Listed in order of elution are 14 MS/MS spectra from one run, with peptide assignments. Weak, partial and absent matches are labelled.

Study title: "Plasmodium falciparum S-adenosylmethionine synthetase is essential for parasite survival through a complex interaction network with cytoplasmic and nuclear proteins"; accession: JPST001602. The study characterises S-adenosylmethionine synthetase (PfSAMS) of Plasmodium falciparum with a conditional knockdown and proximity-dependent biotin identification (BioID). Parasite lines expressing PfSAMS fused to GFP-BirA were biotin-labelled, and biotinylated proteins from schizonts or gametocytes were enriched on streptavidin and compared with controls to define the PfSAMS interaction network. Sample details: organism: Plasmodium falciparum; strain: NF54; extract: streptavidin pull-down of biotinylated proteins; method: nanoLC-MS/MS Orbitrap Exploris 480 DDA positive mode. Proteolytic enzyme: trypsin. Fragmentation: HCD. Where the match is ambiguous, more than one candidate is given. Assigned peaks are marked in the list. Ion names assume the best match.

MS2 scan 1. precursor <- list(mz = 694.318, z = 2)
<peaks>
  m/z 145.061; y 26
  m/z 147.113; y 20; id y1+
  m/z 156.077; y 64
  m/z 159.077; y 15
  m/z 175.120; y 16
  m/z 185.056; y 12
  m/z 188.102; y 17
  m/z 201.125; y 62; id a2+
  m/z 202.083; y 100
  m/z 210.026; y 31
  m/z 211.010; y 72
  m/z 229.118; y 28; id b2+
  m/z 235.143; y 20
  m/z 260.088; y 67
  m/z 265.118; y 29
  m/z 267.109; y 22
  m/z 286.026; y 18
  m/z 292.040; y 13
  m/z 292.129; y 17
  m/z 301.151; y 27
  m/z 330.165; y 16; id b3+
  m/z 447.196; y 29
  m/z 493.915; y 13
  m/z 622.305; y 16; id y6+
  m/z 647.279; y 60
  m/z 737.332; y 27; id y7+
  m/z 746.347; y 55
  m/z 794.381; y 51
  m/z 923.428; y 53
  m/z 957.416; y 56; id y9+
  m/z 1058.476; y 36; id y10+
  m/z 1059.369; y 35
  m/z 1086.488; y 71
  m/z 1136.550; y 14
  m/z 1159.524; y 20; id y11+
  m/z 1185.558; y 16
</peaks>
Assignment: DLTTGYDSTTADK
Posterior probability: 0.99
Calculated mass: 1386.6151 Da | Explained intensity: 23% | Residues whose order the peaks leave open: D1-L2, G5-Y6, S8-D12

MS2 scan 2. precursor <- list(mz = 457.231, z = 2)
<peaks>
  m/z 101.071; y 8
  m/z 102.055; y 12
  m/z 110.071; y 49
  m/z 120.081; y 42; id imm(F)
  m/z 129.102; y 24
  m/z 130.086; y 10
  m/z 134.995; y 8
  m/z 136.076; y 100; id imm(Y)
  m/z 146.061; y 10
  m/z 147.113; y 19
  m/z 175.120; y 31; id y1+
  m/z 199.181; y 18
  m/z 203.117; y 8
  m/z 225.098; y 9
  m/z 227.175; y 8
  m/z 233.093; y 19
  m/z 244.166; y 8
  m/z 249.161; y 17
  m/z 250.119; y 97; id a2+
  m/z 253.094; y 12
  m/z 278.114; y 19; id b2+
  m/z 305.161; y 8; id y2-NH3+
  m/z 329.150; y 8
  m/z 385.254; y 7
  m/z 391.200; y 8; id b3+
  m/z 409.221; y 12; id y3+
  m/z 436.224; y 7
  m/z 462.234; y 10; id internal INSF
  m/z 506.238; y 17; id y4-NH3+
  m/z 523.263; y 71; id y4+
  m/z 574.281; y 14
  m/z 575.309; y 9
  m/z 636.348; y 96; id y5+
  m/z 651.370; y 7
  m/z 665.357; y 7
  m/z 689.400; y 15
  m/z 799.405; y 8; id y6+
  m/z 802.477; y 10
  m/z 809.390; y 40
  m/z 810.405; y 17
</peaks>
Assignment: NYINSFR
Posterior probability: 0.99
Calculated mass: 912.4454 Da | Explained intensity: 58% | Residues whose order the peaks leave open: S5-F6

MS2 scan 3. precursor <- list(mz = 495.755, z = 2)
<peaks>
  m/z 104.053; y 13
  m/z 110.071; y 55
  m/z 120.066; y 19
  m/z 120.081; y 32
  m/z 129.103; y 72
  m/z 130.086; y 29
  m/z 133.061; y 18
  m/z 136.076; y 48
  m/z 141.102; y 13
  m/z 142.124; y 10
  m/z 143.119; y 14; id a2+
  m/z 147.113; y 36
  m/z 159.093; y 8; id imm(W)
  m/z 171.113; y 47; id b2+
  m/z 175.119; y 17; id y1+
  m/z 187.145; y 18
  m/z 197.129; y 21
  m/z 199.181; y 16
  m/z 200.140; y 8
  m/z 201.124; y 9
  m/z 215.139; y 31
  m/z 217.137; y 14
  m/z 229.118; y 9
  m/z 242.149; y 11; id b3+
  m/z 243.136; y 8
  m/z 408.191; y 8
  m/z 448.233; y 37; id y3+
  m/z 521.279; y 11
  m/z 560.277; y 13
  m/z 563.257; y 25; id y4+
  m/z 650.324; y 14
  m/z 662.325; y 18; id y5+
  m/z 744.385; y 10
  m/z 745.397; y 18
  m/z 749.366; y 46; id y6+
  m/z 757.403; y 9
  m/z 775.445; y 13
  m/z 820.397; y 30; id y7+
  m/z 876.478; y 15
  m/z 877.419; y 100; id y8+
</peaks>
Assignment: IGASVDWSR
Posterior probability: 0.99
Calculated mass: 989.4930 Da | Explained intensity: 37% | Residues whose order the peaks leave open: W7-S8

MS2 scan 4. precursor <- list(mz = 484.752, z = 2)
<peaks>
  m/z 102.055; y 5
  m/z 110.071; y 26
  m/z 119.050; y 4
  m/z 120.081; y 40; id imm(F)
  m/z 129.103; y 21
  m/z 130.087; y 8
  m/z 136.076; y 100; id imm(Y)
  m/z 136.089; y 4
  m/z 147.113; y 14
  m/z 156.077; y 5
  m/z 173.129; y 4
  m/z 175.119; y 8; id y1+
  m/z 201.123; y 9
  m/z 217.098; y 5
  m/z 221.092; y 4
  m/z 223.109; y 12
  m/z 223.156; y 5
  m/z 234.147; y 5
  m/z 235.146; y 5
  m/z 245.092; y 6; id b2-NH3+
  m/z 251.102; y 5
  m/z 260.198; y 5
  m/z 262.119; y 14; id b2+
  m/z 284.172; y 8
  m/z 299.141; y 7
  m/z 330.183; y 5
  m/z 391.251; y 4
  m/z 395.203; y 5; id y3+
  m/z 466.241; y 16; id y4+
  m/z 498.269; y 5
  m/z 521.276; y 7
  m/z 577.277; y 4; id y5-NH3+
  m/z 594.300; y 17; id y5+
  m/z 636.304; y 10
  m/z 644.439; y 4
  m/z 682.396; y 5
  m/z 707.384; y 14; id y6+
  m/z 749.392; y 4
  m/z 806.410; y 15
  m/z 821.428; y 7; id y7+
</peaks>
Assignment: FNIQAGYR
Posterior probability: 0.99
Calculated mass: 967.4876 Da | Explained intensity: 51% | Residues whose order the peaks leave open: G6-Y7
Likely also present: YGIDTC(cam)LK, charge 2, m/z 485.24; its peaks: y1+ 147.113; b2+ 221.092; y2+ 260.198; y4+ 521.276; y5+ 636.304; y6+ 749.392; y7+ 806.410

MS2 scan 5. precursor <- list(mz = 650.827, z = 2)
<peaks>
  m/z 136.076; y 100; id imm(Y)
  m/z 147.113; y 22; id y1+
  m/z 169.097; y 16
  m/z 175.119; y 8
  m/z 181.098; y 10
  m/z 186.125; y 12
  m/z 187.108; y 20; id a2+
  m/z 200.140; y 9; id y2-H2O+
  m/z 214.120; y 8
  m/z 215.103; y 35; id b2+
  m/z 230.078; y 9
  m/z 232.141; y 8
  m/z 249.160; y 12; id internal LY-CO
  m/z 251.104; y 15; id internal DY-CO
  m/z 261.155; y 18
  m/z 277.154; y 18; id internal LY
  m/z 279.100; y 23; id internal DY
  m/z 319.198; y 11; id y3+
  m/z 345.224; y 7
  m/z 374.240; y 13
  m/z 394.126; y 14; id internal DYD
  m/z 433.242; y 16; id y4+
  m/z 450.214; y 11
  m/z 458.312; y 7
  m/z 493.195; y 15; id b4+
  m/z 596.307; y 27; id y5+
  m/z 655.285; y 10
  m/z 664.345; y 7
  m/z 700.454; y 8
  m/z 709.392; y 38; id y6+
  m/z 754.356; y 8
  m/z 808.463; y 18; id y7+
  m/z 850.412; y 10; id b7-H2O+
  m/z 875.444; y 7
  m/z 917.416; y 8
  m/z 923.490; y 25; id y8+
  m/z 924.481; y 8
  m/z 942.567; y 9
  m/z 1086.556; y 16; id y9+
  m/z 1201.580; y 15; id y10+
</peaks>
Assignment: VDYDVLYNTAK
Posterior probability: 0.99
Calculated mass: 1299.6347 Da | Explained intensity: 71% | Residues whose order the peaks leave open: T9-A10

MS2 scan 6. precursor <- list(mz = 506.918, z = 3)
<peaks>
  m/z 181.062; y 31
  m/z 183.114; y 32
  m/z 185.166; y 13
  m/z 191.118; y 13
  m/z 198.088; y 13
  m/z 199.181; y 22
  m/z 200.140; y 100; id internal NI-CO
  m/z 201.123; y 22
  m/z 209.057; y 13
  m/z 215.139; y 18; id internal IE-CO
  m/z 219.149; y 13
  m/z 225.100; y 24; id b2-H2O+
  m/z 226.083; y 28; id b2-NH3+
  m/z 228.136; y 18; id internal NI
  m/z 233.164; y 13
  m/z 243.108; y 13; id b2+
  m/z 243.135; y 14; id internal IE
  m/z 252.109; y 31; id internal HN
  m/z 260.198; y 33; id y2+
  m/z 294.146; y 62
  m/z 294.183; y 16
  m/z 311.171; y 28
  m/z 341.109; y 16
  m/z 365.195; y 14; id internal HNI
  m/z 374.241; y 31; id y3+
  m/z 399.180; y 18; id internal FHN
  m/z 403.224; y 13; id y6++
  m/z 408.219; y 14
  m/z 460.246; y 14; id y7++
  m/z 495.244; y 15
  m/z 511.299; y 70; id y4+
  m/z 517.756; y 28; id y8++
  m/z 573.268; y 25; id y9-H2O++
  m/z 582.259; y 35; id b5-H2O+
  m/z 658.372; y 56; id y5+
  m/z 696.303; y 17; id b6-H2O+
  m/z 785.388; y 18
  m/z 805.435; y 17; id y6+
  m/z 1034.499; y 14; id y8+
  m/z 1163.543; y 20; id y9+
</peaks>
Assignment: QNIEDNFFHNIK
Posterior probability: 0.99
Calculated mass: 1517.7263 Da | Explained intensity: 65% | Residues whose order the peaks leave open: Q1-N2, I11-K12

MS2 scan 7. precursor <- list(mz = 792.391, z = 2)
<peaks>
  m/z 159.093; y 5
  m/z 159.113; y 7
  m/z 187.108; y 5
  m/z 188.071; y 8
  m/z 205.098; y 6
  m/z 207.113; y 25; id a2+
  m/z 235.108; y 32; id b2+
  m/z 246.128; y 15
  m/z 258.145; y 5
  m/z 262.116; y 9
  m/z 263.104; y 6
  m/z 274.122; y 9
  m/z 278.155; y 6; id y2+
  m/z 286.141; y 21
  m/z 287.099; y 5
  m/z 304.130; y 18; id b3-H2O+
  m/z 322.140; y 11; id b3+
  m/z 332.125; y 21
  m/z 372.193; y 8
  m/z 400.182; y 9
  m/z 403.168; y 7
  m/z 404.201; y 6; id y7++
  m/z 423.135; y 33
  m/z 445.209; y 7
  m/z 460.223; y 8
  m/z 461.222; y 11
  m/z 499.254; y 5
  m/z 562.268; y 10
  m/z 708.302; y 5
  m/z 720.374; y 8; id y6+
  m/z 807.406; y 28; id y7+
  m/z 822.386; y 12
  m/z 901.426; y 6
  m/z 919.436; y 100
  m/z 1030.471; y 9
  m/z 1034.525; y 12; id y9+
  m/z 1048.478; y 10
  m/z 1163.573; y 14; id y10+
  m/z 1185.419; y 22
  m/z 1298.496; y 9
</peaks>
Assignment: SFSVENISSQNLMK
Posterior probability: 0.99
Calculated mass: 1582.7661 Da | Explained intensity: 29% | Residues whose order the peaks leave open: S1-F2, N6-I7, S9-L12, M13-K14

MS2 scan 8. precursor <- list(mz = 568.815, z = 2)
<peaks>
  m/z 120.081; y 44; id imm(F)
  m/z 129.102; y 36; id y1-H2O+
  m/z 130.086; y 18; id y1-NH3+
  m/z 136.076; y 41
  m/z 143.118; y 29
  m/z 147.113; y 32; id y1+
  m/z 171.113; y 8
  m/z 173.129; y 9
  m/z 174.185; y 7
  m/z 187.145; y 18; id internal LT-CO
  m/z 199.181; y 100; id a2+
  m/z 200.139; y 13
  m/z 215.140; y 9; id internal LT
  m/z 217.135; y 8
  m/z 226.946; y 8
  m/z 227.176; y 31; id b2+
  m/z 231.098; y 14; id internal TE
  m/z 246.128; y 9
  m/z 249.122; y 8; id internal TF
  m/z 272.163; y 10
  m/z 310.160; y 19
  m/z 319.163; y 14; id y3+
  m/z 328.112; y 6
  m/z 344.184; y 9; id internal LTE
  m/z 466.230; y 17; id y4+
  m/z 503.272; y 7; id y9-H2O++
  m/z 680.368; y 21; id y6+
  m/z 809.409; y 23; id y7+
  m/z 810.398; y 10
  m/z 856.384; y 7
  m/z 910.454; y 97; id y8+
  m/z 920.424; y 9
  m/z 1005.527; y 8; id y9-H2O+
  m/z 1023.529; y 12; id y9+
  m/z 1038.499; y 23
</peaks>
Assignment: LLTEITFGDK
Posterior probability: 0.99
Calculated mass: 1135.6125 Da | Explained intensity: 70% | Residues whose order the peaks leave open: I5-T6, G8-D9

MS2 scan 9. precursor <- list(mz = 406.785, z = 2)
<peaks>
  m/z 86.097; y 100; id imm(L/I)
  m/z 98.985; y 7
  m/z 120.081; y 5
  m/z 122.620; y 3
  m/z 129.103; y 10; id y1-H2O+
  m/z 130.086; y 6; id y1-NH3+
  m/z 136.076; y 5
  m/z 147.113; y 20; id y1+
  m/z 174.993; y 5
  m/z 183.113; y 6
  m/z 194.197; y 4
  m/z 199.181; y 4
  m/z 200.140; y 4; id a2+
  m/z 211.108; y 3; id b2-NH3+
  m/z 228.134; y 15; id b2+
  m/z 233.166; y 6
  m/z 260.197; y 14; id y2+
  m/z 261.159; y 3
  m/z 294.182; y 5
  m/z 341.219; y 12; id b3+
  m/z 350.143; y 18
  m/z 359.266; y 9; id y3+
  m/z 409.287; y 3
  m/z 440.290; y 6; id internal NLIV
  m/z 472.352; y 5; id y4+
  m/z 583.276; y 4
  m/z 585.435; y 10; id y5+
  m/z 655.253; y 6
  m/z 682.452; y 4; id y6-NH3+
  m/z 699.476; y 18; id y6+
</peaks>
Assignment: INLIVIK
Posterior probability: 0.90
Other possibilities: LNIIVIK, 0.05
Calculated mass: 811.5531 Da | Explained intensity: 74% | Residues whose order the peaks leave open: none

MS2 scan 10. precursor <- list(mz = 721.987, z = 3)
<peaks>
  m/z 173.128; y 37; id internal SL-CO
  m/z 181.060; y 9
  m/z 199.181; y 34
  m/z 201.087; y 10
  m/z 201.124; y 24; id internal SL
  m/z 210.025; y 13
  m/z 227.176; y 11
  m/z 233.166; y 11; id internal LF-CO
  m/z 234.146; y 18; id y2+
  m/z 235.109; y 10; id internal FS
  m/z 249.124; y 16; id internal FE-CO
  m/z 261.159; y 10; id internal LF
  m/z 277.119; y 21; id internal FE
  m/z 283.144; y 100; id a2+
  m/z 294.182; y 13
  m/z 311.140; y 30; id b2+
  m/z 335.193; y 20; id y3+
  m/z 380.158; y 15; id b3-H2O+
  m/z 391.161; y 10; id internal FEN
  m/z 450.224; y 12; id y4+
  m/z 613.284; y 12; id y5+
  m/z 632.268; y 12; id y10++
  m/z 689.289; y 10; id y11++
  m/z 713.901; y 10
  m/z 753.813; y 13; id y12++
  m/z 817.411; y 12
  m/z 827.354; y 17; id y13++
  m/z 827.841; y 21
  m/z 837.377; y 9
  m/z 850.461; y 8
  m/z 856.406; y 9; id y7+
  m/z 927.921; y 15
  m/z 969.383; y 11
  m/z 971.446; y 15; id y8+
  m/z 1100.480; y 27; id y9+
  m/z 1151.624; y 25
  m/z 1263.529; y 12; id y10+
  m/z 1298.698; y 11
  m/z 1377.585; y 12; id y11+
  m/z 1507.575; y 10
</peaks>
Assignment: YFSLFENYEDDKYDTSK
Posterior probability: 0.99
Calculated mass: 2162.9320 Da | Explained intensity: 68% | Residues whose order the peaks leave open: Y1-F2, S3-L4, D11-K12, S16-K17

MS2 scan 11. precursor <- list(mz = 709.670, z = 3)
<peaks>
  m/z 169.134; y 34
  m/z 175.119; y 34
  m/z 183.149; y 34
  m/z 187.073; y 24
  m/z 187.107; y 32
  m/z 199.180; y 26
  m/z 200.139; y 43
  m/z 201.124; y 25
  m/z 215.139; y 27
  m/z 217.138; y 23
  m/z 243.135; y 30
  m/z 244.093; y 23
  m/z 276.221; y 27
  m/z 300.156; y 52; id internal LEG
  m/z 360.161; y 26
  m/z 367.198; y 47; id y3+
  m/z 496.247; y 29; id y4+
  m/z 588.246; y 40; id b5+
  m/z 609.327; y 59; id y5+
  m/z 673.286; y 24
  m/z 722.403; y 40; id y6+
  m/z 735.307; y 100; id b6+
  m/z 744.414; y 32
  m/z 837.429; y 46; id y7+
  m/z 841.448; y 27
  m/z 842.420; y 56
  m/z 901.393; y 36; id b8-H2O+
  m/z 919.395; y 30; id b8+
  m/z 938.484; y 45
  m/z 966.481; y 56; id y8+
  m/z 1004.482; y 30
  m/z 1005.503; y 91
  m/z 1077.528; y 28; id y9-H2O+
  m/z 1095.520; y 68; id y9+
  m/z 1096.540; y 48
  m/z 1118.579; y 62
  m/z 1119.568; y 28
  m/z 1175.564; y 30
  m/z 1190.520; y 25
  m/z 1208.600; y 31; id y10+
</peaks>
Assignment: SFHSEFPSLEEDILEGYK
Posterior probability: 0.99
Calculated mass: 2125.9844 Da | Explained intensity: 42% | Residues whose order the peaks leave open: S1-E5, P7-S8, G16-K18

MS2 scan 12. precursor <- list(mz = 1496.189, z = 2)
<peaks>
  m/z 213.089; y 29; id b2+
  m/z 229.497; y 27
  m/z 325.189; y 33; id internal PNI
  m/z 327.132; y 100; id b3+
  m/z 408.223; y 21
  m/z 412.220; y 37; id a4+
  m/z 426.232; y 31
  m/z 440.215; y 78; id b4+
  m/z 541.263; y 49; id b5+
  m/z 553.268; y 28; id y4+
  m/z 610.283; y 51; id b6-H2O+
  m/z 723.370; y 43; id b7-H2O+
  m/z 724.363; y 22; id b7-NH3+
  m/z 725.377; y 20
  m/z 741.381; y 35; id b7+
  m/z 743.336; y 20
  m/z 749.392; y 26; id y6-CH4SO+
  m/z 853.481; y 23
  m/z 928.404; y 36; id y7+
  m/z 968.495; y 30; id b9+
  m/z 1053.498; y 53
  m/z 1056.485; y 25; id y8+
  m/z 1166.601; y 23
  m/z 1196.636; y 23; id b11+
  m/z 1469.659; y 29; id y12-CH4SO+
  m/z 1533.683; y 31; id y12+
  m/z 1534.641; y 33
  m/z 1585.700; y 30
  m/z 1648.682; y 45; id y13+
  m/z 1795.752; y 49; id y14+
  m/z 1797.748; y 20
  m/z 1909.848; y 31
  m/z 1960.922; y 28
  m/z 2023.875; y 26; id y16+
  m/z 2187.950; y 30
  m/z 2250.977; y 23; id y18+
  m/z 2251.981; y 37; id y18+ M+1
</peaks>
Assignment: DPNITSINLDLFDANYEQDLM(ox)DYQK
Posterior probability: 0.99
Calculated mass: 2990.3491 Da | Explained intensity: 69% | Residues whose order the peaks leave open: D1-P2, S6-I7, N8-L9, D10-L11, A14-E17, D19-M21, D22-K25

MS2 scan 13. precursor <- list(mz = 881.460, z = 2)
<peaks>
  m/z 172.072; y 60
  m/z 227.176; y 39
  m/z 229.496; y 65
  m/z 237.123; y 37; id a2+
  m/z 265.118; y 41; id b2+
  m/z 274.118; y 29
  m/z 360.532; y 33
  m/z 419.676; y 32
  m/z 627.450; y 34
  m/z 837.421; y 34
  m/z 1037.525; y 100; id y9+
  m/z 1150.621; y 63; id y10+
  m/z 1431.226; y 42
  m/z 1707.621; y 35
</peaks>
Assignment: YTSFIISVLNQYADK
Posterior probability: 0.60

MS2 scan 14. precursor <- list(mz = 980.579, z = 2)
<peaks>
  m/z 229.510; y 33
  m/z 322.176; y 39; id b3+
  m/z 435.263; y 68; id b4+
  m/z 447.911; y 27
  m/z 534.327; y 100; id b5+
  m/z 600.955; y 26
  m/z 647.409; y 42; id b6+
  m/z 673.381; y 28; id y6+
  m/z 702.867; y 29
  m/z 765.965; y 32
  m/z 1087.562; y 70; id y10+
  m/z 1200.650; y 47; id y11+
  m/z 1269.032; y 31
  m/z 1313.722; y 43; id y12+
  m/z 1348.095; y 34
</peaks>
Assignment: (pyro)-QIPLVLIIGDEIEQGIVK
Posterior probability: 0.90
Calculated mass: 1959.1292 Da | Explained intensity: 67% | Residues whose order the peaks leave open: Q1-P3, G9-I12, E13-K18